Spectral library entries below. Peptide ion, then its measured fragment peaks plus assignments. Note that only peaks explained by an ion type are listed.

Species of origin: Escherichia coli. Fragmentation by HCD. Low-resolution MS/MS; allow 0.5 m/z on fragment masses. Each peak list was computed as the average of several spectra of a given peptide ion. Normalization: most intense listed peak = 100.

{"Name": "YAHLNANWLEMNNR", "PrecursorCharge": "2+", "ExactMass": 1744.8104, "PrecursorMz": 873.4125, "ions": {"175.02": [33, "y(1)+"],"372.15": [77, "b(3)+"],"534.33": [29, "y(4)+"],"756.38": [53, "y(12)++"],"864.57": [100, "p-H2O++"],"1076.54": [33, "y(8)+"],"1147.46": [66, "y(9)+"],"1261.63": [66, "y(10)+"],"1374.57": [41, "y(11)+"]}}
How sure: very strong